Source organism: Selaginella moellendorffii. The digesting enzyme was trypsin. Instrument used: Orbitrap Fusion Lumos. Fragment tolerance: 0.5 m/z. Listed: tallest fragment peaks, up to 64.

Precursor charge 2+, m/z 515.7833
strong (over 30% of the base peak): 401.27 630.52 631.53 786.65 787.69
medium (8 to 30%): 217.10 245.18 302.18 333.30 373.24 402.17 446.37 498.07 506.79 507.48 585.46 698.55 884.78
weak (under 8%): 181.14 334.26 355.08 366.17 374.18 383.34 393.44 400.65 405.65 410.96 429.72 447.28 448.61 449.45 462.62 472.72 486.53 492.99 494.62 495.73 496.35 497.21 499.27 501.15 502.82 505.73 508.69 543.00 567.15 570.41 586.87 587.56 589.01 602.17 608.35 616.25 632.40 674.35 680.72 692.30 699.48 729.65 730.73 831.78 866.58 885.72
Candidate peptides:
#1 DEGVLALWK | 0.99
PTMs: none
Molecular formula: C48H75N11O14
Explained intensity: 78%
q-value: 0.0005
Annotation:
- y2+, 333.30
- y3+, 446.37
- y5+, 630.52
- y6+, 729.65
- y7+, 786.65
- b2+, 245.18
- b3+, 302.18
- b4+, 401.27
- b6+, 585.46
- b7+, 698.55
- b4-H2O+, 383.34
- b5-H2O+, 496.35
- b8-H2O+, 866.58
- a2+, 217.10
- a4+, 373.24
- precursor-H2O++, 506.79
- b4+ 13C, 402.17
- y3+ 13C, 447.28
- y5+ 13C, 631.53
- b7+ 13C, 699.48
- y6+ 13C, 730.73
- y7+ 13C, 787.69